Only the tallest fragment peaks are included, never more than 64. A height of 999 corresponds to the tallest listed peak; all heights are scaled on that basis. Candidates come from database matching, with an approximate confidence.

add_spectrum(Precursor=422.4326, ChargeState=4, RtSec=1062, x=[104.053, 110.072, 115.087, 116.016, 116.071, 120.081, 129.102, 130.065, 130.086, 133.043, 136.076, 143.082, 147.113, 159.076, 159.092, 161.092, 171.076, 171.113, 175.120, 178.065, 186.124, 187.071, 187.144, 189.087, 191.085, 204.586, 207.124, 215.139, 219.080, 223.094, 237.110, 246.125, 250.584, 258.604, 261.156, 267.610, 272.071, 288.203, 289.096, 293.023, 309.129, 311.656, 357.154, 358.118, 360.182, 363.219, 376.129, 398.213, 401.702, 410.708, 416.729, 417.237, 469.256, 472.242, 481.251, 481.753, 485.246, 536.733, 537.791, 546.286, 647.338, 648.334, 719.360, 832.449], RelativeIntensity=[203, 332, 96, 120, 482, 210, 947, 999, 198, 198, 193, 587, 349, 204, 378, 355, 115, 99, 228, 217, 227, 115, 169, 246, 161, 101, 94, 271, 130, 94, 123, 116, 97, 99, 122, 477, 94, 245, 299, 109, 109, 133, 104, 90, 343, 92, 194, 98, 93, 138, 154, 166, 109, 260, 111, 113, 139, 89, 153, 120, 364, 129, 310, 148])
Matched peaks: 147.113 y1 +K | 261.156 y2 +N | 398.213 y3 +H | 485.246 y4 +S | 311.656 y5^2 +H | 719.360 y6 +P | 360.182 y6^2 | 410.708 y7^2 +T | 289.096 b2 +C[Carbamidomethyl]Q | 376.129 b3 +S | 129.102 y1-H2O | 130.086 y1-NH3 | 401.702 y7-H2O^2 | 272.071 b2-NH3 | 358.118 b3-H2O | 133.043 a1 | 104.053 imm M | 110.072 imm H | 159.092 imm W
Candidates:
1. C[Carbamidomethyl]QSWSSMTPHSHNK (confident)
Modifications: carbamidomethylation on C1; Calculated mass: 1685.7039 Da; Precursor mass error: -1.5 ppm; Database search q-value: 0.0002; From protein: Plasminogen (LOC106571394, A0A1S3MAB2); Protein positions: 391-404; Organism: Salmo salar; Stretches of unproven order: C1-Q2, W4-M7

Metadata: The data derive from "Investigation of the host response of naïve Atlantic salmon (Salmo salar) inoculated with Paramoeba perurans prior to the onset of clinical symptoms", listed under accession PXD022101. The sample analysed here came from Salmo salar. Conditions of this sample: material: blood serum. Cleavage enzyme: trypsin. The spectra come from Q Exactive, and fragmentation was by HCD.